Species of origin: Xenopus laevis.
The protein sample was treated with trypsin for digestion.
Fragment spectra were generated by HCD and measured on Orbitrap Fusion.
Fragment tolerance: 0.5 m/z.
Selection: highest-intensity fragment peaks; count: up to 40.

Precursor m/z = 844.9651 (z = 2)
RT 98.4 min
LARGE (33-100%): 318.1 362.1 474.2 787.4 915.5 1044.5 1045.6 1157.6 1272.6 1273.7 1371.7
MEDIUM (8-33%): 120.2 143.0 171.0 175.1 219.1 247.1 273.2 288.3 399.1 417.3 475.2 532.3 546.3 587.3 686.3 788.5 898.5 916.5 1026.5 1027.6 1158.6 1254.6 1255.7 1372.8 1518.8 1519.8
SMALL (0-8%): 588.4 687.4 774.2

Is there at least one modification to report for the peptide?
No reportable modification.

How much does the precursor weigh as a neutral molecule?
Mass (neutral) 1687.916 Da, computed as (m/z − 1.00728) × 2.

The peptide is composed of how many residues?
15 residues.

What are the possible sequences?
AVFVDLEQTVIGEIR (confidence 99%)

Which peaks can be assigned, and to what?
* 120.2 = Imm-F
* 143.0 = a2
* 171.0 = b2
* 175.1 = y1
* 288.3 = y2
* 318.1 = b3
* 399.1 = b4-H2O or y3-H2O
* 417.3 = y3 or b4
* 474.2 = y4
* 475.2 = y4+i
* 532.3 = b5
* 587.3 = y5
* 588.4 = y5+i
* 686.3 = y6 or y12(2+)
* 774.2 = b7
* 787.4 = y7
* 788.5 = y7+i
* 898.5 = y8-NH3
* 915.5 = y8
* 916.5 = y8+i
* 1026.5 = y9-H2O
* 1027.6 = y9-H2O+i
* 1044.5 = y9
* 1045.6 = y9+i
* 1157.6 = y10
* 1158.6 = y10+i
* 1254.6 = b12-H2O or y11-H2O
* 1255.7 = b12-NH3 or y11-NH3
* 1272.6 = y11
* 1273.7 = y11+i
* 1371.7 = y12
* 1372.8 = y12+i
* 1518.8 = y13
* 1519.8 = y13+i

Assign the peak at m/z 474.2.
m/z 474.2 is y4: the last 4 residues (GEIR), charge 1+.

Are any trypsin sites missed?
No.

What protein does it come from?
Tubulin alpha chain (tubal3.L, Q91831), residues 65 to 79; it is shared, with other genes numbering 3.